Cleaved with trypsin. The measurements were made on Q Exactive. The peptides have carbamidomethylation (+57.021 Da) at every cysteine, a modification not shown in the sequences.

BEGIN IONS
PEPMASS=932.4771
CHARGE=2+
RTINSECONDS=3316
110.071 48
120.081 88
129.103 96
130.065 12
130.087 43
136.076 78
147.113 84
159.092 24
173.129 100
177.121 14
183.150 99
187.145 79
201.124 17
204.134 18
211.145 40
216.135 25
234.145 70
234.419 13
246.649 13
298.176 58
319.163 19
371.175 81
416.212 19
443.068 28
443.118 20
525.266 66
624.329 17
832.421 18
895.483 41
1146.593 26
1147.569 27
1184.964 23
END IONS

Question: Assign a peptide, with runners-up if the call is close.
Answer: SLPICFHNGTIVSGFSK
Probability correct: 99%
Alternative assignments: none

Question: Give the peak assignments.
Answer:
147.11,y1 +K
234.15,y2 +S
525.27,y5 +SGF
624.33,y6 +V
895.48,y9 +GTI
1146.59,y11 +HN
832.42,y15^2
201.12,b2 +SL
298.18,b3 +P
129.10,y1-H2O
130.09,y1-NH3
216.14,y2-H2O
173.13,a2
183.15,int LP-CO
211.15,int LP
371.18,int PIC
110.07,immonium H
120.08,immonium F